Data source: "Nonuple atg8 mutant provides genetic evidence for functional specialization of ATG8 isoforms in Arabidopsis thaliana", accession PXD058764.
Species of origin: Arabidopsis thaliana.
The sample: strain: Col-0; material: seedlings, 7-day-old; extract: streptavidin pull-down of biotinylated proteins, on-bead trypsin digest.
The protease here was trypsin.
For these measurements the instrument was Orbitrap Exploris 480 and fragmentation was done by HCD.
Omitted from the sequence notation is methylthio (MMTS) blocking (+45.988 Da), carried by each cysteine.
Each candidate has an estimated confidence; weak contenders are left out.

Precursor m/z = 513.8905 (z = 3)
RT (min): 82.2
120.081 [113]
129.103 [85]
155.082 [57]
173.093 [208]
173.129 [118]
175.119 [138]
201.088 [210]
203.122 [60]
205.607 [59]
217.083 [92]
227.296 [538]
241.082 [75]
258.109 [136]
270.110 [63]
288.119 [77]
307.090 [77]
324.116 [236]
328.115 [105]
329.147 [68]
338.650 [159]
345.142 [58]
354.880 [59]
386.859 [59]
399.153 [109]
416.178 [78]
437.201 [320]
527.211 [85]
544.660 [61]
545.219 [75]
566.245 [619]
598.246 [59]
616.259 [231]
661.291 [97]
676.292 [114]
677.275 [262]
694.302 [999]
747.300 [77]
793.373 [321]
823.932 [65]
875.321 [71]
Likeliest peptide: AEQSEAMVQEICR - 99%
Modifications: only the fixed ones
Matched intensity: 77%
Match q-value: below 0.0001
Neutral mass: 1538.650 Da
Marked peaks:
120.081 [113] (?)
129.103 [85] (?)
155.082 [57] (?)
173.093 [208] (a2)
173.129 [118] (?)
175.119 [138] (y1)
201.088 [210] (b2)
203.122 [60] (?)
205.607 [59] (?)
217.083 [92] (internal SE)
227.296 [538] (?)
241.082 [75] (?)
258.109 [136] (internal EQ)
270.110 [63] (internal SEA-H2O)
288.119 [77] (internal SEA)
307.090 [77] (y2-NH3)
324.116 [236] (y2)
328.115 [105] (?)
329.147 [68] (b3)
338.650 [159] (y5-H2O²⁺)
345.142 [58] (internal EQS)
354.880 [59] (?)
386.859 [59] (?)
399.153 [109] (b4-NH3)
416.178 [78] (b4)
437.201 [320] (y3)
527.211 [85] (b5-H2O)
544.660 [61] (?)
545.219 [75] (b5)
566.245 [619] (y4)
598.246 [59] (b6-H2O)
616.259 [231] (b6)
661.291 [97] (y11-H2O²⁺)
676.292 [114] (y5-H2O)
677.275 [262] (y5-NH3)
694.302 [999] (y5)
747.300 [77] (b7)
793.373 [321] (y6)
823.932 [65] (?)
875.321 [71] (?)